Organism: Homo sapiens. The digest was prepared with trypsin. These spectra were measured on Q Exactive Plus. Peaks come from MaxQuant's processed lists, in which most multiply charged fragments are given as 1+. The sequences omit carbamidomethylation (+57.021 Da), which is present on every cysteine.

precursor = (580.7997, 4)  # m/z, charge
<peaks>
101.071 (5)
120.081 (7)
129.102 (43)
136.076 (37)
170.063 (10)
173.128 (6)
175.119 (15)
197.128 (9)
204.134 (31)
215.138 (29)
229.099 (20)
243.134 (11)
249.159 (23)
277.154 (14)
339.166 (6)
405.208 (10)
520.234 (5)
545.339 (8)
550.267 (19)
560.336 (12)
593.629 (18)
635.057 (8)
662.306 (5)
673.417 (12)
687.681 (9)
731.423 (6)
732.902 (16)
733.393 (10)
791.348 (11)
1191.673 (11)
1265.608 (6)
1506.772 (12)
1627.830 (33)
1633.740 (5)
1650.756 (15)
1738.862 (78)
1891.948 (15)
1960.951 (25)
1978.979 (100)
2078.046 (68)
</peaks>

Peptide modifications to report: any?
Nope.

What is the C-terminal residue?
It is arginine (R).

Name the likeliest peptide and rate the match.
1. ELVSLKQEQQAFKEAADTER - 0.99

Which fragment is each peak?
101.07 immonium Q, 120.08 immonium F, 175.12 y_1, 215.14 a_2, 243.13 b_2, 405.21 y_3, 520.23 y_4, 593.63 y_15+++, 662.31 y_6, 791.35 y_7, 1265.61 y_11, 1633.74 y_14-NH3, 1650.76 y_14, 1891.95 y_16, 1960.95 y_17-H2O, 1978.98 y_17, 2078.05 y_18

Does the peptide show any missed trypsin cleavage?
2, after K6 and K13.

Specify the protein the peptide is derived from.
Cytoskeleton-associated protein 4 (CKAP4, Q07065), residues 327 to 346.